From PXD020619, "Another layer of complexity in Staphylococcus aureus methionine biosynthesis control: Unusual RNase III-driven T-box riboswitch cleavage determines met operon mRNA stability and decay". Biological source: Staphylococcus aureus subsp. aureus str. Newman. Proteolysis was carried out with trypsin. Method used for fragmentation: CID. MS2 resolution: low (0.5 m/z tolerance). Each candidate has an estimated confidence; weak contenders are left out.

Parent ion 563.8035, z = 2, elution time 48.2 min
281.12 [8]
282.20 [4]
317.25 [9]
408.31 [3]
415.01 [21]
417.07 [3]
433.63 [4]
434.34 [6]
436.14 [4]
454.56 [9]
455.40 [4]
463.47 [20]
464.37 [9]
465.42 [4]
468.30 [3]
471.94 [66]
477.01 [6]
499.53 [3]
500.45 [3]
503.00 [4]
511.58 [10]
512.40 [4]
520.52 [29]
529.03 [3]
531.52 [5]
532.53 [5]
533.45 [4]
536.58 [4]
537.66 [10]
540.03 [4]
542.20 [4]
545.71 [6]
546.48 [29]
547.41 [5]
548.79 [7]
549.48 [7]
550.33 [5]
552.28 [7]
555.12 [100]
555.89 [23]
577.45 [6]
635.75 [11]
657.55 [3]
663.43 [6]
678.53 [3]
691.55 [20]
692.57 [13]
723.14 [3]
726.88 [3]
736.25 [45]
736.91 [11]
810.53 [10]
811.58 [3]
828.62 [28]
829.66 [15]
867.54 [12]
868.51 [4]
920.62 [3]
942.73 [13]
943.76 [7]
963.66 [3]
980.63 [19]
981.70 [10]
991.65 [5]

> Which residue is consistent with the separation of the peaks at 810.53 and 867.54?
A residue mass of 57.02, that of glycine (G), matches the observed gap of 57.01.

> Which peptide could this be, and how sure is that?
SPNHNLFGIK, 0.99

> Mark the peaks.
317.25 (y3); 408.31 (a4); 415.01 (y7²⁺); 464.37 (y4); 465.42 (y4+i); 471.94 (y8²⁺); 520.52 (y9²⁺); 555.12 (p-H2O²⁺); 577.45 (y5); 663.43 (b6); 691.55 (y6); 810.53 (b7); 828.62 (y7); 829.66 (y7+i); 867.54 (b8); 868.51 (b8+i); 942.73 (y8); 943.76 (y8+i); 963.66 (b9-NH3); 980.63 (b9); 981.70 (b9+i)

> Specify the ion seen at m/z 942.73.
At m/z 942.73 the ion is y8, which denotes the last 8 residues (NHNLFGIK), charge 1+.

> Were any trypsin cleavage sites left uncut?
The peptide contains none.

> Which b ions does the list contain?
b6, b7, b8 and b9.

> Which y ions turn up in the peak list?
y3, y4, y5, y6, y7, y8 and y9.